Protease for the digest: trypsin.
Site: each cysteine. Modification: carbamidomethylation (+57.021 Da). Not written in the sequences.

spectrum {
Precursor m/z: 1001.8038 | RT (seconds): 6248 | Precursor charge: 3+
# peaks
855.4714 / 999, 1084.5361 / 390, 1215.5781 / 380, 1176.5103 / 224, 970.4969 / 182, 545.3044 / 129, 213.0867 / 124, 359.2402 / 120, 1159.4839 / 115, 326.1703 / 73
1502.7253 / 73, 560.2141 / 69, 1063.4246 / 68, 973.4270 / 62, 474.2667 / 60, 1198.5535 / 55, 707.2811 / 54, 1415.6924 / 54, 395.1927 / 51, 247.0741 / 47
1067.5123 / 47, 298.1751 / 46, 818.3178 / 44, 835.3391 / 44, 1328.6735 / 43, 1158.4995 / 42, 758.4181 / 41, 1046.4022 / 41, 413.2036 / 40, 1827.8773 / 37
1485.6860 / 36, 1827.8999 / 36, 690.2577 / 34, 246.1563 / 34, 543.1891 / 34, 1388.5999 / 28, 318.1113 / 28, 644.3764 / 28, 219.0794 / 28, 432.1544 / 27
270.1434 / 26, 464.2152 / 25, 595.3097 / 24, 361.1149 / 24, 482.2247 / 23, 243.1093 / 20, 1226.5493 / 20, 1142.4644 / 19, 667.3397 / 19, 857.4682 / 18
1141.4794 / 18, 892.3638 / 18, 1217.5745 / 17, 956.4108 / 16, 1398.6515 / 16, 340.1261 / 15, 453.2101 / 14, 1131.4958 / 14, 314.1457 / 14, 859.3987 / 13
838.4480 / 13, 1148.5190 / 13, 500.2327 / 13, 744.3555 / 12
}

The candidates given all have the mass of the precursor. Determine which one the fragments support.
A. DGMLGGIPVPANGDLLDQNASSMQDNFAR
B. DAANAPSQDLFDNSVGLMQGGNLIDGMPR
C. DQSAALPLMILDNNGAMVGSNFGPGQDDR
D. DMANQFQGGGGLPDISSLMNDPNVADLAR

D
Matched b and y ions by option: 1 for A, 1 for B, 0 for C and 24 for D.

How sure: very strong
Matched peaks:
y2 246.1563
y3 359.2402
y4 474.2667
y5 545.3044
y6 644.3764
y7 758.4181
y8 855.4714
y9 970.4969
y10 1084.5361
y11 1215.5781
y12 1328.6735
y13 1415.6924
y14 1502.7253
y17 1827.8999
b2 247.0741
b3 318.1113
b4 432.1544
b5 560.2141
b6 707.2811
b7 835.3391
b8 892.3638
b11 1063.4246
b12 1176.5103
b14 1388.5999
y8-17 838.4480
y10-17 1067.5123
y11-17 1198.5535
y14-17 1485.6860
b5-17 543.1891
b6-17 690.2577
b7-17 818.3178
b11-17 1046.4022
b12-18 1158.4995
b12-17 1159.4839
a2 219.0794
a12 1148.5190
int(PD) 213.0867
int(NQ) 243.1093
int(ANQ) 314.1457
int(LPD) 326.1703
int(MND) 361.1149
int(PDIS) 413.2036
int(PDISS) 500.2327